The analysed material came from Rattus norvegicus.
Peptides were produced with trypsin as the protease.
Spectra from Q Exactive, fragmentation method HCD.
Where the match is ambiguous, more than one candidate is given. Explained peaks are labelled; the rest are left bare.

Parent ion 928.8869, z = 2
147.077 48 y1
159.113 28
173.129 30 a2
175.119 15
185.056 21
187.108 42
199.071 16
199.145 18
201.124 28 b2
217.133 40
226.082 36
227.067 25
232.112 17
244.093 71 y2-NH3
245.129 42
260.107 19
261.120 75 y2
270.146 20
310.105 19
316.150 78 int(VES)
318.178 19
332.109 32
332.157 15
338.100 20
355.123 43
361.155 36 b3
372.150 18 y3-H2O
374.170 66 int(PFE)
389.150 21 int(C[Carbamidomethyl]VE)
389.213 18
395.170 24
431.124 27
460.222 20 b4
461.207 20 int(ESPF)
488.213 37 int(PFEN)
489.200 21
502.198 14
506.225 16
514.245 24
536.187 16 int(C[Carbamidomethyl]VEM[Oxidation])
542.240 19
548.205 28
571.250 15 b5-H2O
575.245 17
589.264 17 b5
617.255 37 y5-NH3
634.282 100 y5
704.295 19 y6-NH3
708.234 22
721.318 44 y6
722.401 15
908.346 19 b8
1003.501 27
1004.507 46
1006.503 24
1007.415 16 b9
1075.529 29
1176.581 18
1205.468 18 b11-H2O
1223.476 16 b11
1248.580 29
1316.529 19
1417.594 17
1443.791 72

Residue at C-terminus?
Residue: glutamine (Q).

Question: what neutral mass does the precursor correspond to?
1855.759 Da; that is (m/z − 1.00728) times 2.

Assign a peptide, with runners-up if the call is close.
TVC[Carbamidomethyl]VEM[Oxidation]GDVESPFENQ
Probability: 99%

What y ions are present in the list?
y1, y2, y5 and y6.

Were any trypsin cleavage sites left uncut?
No.